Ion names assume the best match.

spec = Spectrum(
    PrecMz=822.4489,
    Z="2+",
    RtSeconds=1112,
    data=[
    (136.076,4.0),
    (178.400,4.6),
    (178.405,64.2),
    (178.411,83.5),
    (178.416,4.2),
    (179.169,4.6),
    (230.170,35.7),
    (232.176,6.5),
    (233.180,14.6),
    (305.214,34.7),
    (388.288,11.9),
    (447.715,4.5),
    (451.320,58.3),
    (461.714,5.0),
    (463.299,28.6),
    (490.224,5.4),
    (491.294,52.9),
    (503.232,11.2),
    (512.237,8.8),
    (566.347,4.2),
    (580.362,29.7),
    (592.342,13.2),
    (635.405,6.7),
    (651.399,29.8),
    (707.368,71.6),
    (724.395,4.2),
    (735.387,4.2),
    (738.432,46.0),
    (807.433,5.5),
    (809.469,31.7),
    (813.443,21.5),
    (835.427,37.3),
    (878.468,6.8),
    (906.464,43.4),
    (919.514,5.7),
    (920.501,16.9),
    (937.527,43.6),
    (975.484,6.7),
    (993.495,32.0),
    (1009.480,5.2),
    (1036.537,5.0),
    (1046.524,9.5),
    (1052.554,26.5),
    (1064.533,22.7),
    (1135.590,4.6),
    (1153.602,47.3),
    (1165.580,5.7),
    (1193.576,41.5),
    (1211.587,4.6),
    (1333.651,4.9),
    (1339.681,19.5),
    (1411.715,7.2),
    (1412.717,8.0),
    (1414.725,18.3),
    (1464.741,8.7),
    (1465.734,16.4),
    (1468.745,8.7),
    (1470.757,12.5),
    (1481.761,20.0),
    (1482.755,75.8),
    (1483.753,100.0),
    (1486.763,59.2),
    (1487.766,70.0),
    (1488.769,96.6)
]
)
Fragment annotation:
y1 +K[TMTpro] 451.320
y2 +E 580.362
y3 +A 651.399
y4 +S 738.432
y5 +A 809.469
y6 +Q 937.527
y7 +D 1052.554
y8 +T 1153.602
b1 +[TMTpro]-W 491.294
b2 +T 592.342
b3 +D 707.368
b4 +Q 835.427
b5 +A 906.464
b6 +S 993.495
b7 +A 1064.533
b8 +E 1193.576
y6-18 919.514
y6-17 920.501
y8-18 1135.590
b6-18 975.484
b7-18 1046.524
a1 463.299
a4 807.433
a5 878.468
a7 1036.537
a8 1165.580
precursor-18(2+) 813.443
whole tag 305.214
Top candidate: [TMTpro]-WTDQASAEK[TMTpro]
P(correct): 99%
PTMs: a TMTpro tag on the N-terminus and a TMTpro tag on K9
Elemental formula: C60[13C]14H116N14[15N]4O23
Mass error: +1.3 ppm
Taxon: Homo sapiens
Measured neutral mass: 1642.883 Da
Order not fixed by the main ion series: none

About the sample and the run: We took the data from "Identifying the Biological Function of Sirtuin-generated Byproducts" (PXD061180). Source organism: Homo sapiens. Proteolysis was carried out with trypsin. Instrument used: Orbitrap Fusion Lumos. Fragmentation used: HCD.